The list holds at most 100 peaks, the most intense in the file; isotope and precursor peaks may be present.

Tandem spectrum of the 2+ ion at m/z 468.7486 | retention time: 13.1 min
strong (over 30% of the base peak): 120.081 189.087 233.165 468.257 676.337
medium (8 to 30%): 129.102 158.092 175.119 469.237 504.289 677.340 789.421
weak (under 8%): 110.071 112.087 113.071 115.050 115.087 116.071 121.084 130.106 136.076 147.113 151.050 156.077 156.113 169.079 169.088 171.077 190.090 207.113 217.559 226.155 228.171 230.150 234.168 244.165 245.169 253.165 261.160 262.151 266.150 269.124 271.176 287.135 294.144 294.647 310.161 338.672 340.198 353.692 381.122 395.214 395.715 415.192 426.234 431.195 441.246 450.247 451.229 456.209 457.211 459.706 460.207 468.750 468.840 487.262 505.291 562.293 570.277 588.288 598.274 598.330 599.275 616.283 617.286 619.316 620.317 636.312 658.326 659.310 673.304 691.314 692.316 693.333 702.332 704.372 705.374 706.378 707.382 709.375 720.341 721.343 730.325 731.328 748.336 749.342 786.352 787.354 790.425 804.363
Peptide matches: {"FIGDK[GG]SR": 0.99}
Modified residues: a diglycine remnant of ubiquitin on K5
Chemical formula: C40H65N13O13
Theoretical neutral mass: 935.4825 Da
Precursor error: +0.2 ppm
Explained intensity: 58%
Backbone bonds with an ion: 6 of 6
Source protein: Nucleolar protein 56 (A0A0F7SEX7)
Location: 226-232
Precursor neutral mass: 935.483 Da
Interpreted peaks:
175.119	y1
262.151	y2
504.289	y3
619.316	y4
310.161	y4^2+
676.337	y5
338.672	y5^2+
789.421	y6
395.214	y6^2+
261.160	b2
158.092	y1-NH3
487.262	y3-NH3
659.310	y5-NH3
658.326	b5-NH3
233.165	a2
468.750	precursor^2+
415.192	GDK[GG] internal
112.087	Imm-R-NH3
120.081	Imm-F
121.084	Imm-F M+1
234.168	a2 M+1
395.715	y6^2+ M+1
505.291	y3 M+1
620.317	y4 M+1
677.340	y5 M+1
790.425	y6 M+1

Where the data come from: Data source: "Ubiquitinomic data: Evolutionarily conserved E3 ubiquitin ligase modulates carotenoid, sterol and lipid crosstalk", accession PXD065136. Derived from Phaffia rhodozyma. Sample conditions: strain: CBS 6938; material: cells; time: 12 h culture; extract: K-ε-GG ubiquitin remnant peptide enrichment. The proteins underwent trypsin digestion. Instrument used: Q Exactive HF-X. Fragmentation used: HCD.